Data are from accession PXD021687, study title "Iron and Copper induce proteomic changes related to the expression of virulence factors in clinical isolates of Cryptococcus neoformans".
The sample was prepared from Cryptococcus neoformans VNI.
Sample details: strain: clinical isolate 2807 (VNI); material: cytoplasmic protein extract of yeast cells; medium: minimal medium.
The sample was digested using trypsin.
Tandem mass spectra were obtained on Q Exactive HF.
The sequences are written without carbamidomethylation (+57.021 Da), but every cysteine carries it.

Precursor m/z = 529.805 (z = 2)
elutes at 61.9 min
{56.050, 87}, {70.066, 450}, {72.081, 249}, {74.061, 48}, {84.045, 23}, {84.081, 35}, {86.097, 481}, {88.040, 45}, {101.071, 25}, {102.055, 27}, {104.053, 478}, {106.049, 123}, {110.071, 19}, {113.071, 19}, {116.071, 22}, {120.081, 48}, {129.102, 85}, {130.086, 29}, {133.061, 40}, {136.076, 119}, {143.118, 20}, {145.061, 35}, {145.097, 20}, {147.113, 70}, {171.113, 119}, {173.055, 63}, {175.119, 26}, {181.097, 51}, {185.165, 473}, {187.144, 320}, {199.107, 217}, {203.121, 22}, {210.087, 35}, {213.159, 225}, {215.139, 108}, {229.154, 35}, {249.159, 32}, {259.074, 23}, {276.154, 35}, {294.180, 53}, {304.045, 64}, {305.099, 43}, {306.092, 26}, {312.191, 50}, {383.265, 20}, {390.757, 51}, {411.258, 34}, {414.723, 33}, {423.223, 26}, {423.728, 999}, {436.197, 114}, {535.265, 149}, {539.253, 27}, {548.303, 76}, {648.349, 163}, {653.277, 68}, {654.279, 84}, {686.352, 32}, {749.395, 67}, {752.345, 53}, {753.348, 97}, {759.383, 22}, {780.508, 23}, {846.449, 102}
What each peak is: 70.07: Imm-P | 72.08: Imm-V | 74.06: Imm-T | 86.10: Imm-L/I | 171.11: internal PT-CO | 175.12: y1 | 181.10: internal PT-H2O | 185.17: a2 | 187.14: internal TL-CO | 199.11: internal PT | 213.16: b2 | 215.14: internal TL | 294.18: internal PTL-H2O | 312.19: internal PTL | 383.27: a4 | 411.26: b4 | 414.72: y7-H2O++ | 423.73: y7++ | 436.20: y3 | 535.27: y4 | 648.35: y5 | 749.40: y6 | 846.45: y7
Ranked matches:
1. LVPTLVTCR - very high
Matched intensity: 66%; Backbone bonds with an ion: 6 of 8; From protein: Glycosyl transferase CAP10 domain-containing protein (CNAG_03735, J9VIJ7); Location: 377-385; Protein's organism: Cryptococcus neoformans